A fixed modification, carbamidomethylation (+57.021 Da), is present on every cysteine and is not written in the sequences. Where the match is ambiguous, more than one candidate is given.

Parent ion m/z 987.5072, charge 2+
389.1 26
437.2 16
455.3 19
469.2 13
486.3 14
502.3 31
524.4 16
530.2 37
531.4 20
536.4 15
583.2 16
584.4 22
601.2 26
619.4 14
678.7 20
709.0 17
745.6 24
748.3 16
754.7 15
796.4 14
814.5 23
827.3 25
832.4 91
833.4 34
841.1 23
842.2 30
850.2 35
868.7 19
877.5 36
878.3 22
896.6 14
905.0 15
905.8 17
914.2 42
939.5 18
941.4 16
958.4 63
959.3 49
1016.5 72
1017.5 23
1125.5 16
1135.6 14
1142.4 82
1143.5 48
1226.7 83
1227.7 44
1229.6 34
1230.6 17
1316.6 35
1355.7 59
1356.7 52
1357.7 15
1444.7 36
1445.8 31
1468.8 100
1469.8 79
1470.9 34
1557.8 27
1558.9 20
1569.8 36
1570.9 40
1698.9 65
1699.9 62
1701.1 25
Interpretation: YGPVLKSSPSPIELTEQE
Estimated confidence: high
Molecular formula: C88H140N20O31
Mass error: +0.3 ppm
Backbone bonds with an ion: 13 of 17
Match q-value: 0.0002
Protein: Probable coatomer subunit gamma (sec21, P87140)
Protein's organism: Schizosaccharomyces pombe
Order taken from the database: Y1-G2, P3-V4, P9-S10, P11-I12
Peak identities:
| m/z | ion |
|---|---|
| 619.4 | y5 |
| 748.3 | y6 +E |
| 958.4 | y8 +PI |
| 1142.4 | y10 +PS |
| 1229.6 | y11 +S |
| 1316.6 | y12 +S |
| 1444.7 | y13 +K |
| 1557.8 | y14 +L |
| 877.5 | y16^2+ +PV |
| 530.2 | b5 |
| 745.6 | b7 +KS |
| 832.4 | b8 +S |
| 1016.5 | b10 +PS |
| 1226.7 | b12 +PI |
| 1355.7 | b13 +E |
| 1468.8 | b14 +L |
| 1569.8 | b15 +T |
| 1698.9 | b16 +E |
| 914.2 | b17^2+ +Q |
| 601.2 | y5-H2O |
| 941.4 | y8-NH3 |
| 1125.5 | y10-NH3 |
| 868.7 | y16-H2O^2+ |
| 814.5 | b8-H2O |
| 389.1 | a4 |
| 502.3 | a5 |
| 833.4 | b8 isotope |
| 1017.5 | b10 isotope |
| 1143.5 | y10 isotope |
| 1227.7 | b12 isotope |
| 1230.6 | y11 isotope |
| 1356.7 | b13 isotope |
| 1445.8 | y13 isotope |
| 1469.8 | b14 isotope |
| 1558.9 | y14 isotope |
| 1570.9 | b15 isotope |
| 1699.9 | b16 isotope |

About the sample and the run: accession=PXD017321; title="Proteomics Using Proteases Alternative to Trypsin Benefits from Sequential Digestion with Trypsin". The sample analysed here came from Schizosaccharomyces pombe OY26. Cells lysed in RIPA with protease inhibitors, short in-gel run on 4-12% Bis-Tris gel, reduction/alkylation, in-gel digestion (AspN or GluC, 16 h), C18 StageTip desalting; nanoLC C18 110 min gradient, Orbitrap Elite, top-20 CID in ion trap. Conditions of this sample: strain: oy26; material: whole cell lysate; extract: in-gel digest with GluC. The protease here was Glu-C. Spectra were acquired by CID fragmentation; the instrument was LTQ Orbitrap Elite. Fragment m/z values are accurate only to about 0.5.